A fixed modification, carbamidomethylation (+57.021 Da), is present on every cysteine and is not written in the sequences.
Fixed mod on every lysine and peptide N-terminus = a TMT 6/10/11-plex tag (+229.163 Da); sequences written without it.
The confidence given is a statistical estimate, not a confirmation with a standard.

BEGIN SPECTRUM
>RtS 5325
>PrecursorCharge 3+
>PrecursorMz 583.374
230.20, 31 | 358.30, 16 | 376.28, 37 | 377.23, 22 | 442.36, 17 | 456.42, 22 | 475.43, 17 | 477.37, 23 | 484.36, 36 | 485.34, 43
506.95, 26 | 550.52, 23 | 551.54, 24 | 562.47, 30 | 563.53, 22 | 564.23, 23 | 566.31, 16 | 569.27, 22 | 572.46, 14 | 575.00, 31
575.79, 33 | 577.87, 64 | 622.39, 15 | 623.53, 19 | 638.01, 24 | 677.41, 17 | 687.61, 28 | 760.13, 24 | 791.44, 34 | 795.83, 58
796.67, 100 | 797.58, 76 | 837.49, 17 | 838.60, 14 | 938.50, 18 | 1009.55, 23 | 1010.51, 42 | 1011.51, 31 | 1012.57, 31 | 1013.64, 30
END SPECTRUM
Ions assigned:
  376.28 y(1)
  475.43 y(2)
  622.39 y(3)
  837.49 y(5)
  456.42 b(5)^2+
  1012.57 b(6)
  506.95 b(6)^2+
  564.23 b(7)^2+
Sequence: GAKPVTNFVK (secure)
Modified residues: only the fixed ones
Molecular formula: C73[13C]12H141N16[15N]3O19
Calculated mass: 1747.0965 Da
Intensity explained: 16%
Backbone bonds with an ion: 5 of 9
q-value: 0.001
Protein match: GRAM domain-containing protein 4 (GRAMD4, Q6IC98)
Observed mass: 1747.100 Da
Order not fixed by the main ion series: G1-V5

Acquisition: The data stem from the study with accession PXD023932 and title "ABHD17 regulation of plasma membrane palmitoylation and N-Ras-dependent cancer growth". Sampled organism(s): Homo sapiens. OCI-AML3 cells treated with inhibitors and metabolically labelled with 17-octadecynoic acid (17-ODYA); click-chemistry enrichment of palmitoylated proteins, digestion, likely isobaric multiplexing; Orbitrap Fusion/Fusion Lumos LC-MS/MS. Experimental condition: strain: OCI-AML3; material: cells. For digestion, trypsin was used. MS/MS fragmentation: CID. Fragment m/z values are accurate only to about 0.5.